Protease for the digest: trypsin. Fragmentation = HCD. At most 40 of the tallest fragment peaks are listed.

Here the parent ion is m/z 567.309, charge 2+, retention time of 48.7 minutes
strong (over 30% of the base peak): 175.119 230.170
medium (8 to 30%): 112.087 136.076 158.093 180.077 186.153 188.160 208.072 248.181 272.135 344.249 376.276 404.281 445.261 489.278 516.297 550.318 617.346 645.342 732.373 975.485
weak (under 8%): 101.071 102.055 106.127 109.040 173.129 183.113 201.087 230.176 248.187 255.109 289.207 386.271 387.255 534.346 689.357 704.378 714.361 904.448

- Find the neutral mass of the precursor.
  1132.603 Da, where the mass equals 2 times (m/z − 1.00728).

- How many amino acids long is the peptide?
  Peptide length = 8 residues.

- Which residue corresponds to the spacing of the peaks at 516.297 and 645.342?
  The distance between the peaks is 129.045, which fits the residue mass of glutamate (E), 129.043.

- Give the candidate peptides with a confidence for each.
  #1 [TMT6plex]-SQAESINR 98%

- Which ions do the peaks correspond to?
  y1 (175.12), y4 (489.28), y6 (689.36), b2 (445.26), b3 (516.30), b4 (645.34), b5 (732.37), y1-NH3 (158.09), y2-NH3 (272.14), b5-H2O (714.36), a1 (289.21), a4 (617.35), a5 (704.38), immonium Q (101.07), immonium E (102.06), immonium R-NH3 (112.09), tag ion (230.17)

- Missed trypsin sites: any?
  Count: 0.